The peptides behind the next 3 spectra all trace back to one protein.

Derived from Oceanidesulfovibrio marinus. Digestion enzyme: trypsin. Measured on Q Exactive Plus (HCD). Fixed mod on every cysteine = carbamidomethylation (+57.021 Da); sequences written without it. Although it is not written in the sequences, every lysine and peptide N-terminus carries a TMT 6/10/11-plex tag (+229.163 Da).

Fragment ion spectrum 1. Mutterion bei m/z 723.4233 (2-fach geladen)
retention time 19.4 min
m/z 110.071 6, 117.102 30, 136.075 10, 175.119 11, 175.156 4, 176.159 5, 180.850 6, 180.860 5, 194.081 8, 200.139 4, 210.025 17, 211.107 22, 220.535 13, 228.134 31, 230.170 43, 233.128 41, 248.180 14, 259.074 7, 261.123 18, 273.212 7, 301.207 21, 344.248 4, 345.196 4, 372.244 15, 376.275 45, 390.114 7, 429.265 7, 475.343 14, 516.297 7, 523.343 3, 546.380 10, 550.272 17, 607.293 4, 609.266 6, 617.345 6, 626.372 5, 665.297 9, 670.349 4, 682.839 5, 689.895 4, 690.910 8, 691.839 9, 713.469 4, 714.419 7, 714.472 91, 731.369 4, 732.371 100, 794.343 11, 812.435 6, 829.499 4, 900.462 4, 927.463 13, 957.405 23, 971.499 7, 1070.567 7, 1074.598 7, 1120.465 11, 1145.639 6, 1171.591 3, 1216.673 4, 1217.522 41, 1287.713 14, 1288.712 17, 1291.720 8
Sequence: AAGSTDPAAVK
How sure: very high, 99%
Close rivals: -
Identified fragments: 230.170 = tag ion | 273.212 = a1 | 301.207 = b1 | 344.248 = a2 | 372.244 = b2 | 376.275 = y1 | 429.265 = b3 | 475.343 = y2 | 516.297 = b4 | 546.380 = y3 | 617.345 = b5 | 714.419 = parent-18^2 | 714.472 = y5 | 732.371 = b6 | 829.499 = y6 | 900.462 = b8 | 971.499 = b9 | 1070.567 = b10 | 1074.598 = y9 | 1145.639 = y10

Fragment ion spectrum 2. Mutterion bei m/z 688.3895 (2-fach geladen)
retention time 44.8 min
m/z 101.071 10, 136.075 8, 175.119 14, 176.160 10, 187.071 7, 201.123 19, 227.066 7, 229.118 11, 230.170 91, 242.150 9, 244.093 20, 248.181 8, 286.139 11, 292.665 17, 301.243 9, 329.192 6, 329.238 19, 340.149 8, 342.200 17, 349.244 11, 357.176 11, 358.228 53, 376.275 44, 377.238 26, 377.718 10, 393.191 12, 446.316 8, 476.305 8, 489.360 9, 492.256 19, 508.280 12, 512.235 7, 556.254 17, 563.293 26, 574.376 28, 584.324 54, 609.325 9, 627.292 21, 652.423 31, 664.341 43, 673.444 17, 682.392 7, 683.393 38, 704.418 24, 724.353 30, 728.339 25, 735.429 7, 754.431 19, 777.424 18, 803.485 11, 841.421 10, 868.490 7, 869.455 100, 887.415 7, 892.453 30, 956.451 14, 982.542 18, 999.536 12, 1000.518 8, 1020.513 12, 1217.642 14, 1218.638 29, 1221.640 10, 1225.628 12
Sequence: FMTDYLK
How sure: very high, 99%
Close rivals: -
Identified fragments: 136.075 = imm(Y) | 230.170 = tag ion | 349.244 = a1 | 376.275 = y1 | 377.238 = b1 | 489.360 = y2 | 508.280 = b2 | 609.325 = b3 | 652.423 = y3 | 724.353 = b4 | 868.490 = y5 | 887.415 = b5 | 999.536 = y6
Another precursor seems to contribute: QPEVADLQDLTAYAM(+15.99)R, charge 3, m/z 689.35; its peaks: 175.119 = y1 | 393.191 = y3 | 556.254 = y4 | 584.324 = b3 | 627.292 = y5 | 683.393 = b4 | 728.339 = y6 | 754.431 = b5 | 841.421 = y7 | 869.455 = b6 | 956.451 = y8 | 982.542 = b7 | 1225.628 = b9

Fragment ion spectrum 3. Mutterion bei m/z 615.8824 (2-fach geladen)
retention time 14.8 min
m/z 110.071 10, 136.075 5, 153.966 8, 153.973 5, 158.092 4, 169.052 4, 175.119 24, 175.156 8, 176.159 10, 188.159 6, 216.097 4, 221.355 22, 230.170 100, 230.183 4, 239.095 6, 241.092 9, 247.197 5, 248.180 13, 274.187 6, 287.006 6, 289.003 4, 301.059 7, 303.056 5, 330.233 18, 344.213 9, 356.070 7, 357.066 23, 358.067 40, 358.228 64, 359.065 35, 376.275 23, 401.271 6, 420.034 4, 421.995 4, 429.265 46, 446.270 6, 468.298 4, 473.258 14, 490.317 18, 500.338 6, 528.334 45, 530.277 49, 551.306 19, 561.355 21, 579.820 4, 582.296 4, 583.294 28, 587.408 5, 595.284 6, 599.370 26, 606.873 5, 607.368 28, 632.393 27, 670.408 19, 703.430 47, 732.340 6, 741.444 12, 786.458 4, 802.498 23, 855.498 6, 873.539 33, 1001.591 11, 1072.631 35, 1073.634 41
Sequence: QAVAAANK
How sure: very high, 99%
Close rivals: -
Identified fragments: 230.170 = tag ion | 330.233 = a1 | 358.228 = b1 | 376.275 = y1 | 401.271 = a2 | 429.265 = b2 | 490.317 = y2 | 500.338 = a3 | 528.334 = b3 | 561.355 = y3 | 599.370 = b4 | 606.873 = parent-18^2 | 607.368 = parent-17^2 | 632.393 = y4 | 670.408 = b5 | 703.430 = y5 | 741.444 = b6 | 802.498 = y6 | 873.539 = y7

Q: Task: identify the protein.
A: Branched-chain amino acid ABC transporter substrate-binding protein (DQK91_04950, A0A6P1ZNW6).

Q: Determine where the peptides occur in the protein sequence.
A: QAVAAANK (83-90), FMTDYLK (157-163), AAGSTDPAAVK (318-328).

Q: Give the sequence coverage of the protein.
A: That is 26 of 377 residues, so 7%.